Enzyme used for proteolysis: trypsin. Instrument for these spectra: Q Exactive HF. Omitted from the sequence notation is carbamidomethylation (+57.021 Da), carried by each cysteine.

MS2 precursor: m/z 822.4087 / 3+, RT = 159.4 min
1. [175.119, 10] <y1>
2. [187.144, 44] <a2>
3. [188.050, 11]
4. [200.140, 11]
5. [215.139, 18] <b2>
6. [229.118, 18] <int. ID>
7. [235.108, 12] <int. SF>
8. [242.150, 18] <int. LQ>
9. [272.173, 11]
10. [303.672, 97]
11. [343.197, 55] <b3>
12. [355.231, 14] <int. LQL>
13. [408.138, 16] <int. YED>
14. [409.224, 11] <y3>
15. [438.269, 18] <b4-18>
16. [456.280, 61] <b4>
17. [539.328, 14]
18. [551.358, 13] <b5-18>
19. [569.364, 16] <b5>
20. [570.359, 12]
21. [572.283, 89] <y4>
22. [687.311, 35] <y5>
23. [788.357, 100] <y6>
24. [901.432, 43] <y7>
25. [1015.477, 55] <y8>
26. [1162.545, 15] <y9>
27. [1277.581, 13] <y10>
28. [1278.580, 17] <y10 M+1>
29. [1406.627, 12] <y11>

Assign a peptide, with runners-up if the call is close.
* TLQLIIDVYEDFNLTDYSFR (firm, 99%)

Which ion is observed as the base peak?
The peak at m/z 788.357 is y6: the last 6 residues (TDYSFR), charge 1+.